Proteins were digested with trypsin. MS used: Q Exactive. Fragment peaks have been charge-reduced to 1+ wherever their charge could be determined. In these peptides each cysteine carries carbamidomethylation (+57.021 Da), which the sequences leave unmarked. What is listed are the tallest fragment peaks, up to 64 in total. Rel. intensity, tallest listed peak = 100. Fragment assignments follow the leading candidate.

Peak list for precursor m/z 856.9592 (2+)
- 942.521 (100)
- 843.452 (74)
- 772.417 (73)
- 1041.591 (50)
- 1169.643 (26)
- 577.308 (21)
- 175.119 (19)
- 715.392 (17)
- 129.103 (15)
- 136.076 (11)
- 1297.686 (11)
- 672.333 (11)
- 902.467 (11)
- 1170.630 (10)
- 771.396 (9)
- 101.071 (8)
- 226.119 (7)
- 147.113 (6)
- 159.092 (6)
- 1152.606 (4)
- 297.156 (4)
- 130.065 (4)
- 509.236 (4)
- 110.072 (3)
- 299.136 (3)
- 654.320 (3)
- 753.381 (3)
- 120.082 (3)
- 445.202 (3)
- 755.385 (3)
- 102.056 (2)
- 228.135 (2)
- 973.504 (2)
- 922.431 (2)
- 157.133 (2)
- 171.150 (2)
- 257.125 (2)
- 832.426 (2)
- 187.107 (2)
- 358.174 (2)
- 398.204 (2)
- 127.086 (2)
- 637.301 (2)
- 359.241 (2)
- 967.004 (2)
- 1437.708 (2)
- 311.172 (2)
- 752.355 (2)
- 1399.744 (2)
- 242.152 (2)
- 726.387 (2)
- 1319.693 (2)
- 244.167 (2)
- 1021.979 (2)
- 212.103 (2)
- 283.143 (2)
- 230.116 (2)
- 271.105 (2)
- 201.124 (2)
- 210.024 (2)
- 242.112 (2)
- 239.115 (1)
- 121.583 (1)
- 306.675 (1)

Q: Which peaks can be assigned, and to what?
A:
- 175.119: y1 +R
- 359.241: y3 +AL
- 715.392: y6 +PMQ
- 772.417: y7 +G
- 843.452: y8 +A
- 942.521: y9 +V
- 1041.591: y10 +V
- 1169.643: y11 +Q
- 672.333: b7
- 771.396: b8 +V
- 755.385: y7-NH3
- 726.387: y14-H2O++
- 226.119: b3-H2O
- 297.156: b4-H2O
- 398.204: b5-H2O
- 654.320: b7-H2O
- 129.103: a2
- 212.103: TQ-H2O internal
- 228.135: QV internal
- 230.116: TQ internal
- 257.125: QQ internal
- 358.174: TQQ internal
- 101.071: Q immonium

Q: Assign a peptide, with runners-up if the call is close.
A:
1. VGSATQQVVAGPMQALR (99%)

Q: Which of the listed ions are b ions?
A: b7 and b8.